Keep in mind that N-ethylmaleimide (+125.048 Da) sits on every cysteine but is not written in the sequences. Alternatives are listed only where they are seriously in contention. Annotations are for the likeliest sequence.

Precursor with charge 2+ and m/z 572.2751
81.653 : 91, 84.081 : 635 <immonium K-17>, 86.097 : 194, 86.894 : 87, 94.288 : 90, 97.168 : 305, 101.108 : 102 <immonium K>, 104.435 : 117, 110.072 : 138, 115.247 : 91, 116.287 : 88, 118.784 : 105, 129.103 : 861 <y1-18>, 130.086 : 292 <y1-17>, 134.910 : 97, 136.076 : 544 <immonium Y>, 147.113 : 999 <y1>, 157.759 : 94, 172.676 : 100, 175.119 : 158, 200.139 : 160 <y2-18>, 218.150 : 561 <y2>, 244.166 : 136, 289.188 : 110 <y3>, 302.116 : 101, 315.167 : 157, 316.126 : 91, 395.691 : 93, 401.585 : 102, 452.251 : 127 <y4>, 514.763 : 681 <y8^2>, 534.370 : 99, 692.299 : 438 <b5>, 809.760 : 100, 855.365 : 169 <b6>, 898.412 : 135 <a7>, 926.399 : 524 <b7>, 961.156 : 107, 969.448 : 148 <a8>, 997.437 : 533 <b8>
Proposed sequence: DRQYEYAAK
Certainty: almost certain, 99%
Alternative assignments: -
Elemental formula: C50H74N14O17; Mass error: +0.0 ppm; Explained intensity: 72%; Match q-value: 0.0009; Protein's organism: Drosophila melanogaster; Residues whose order the peaks leave open: R2-E5

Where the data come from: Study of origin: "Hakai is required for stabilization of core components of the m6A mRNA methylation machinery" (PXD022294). The sample derives from Drosophila melanogaster. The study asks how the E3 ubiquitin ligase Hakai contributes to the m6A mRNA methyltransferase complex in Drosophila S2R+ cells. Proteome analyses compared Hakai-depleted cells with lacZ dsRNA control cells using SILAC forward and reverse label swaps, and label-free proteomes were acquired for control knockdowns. Conditions of this sample: strain: S2R+; material: cells; genotype: control knockdown (lacZ dsRNA). Cleavage enzyme: trypsin. Precursors were fragmented using HCD; instrument: Q Exactive Plus.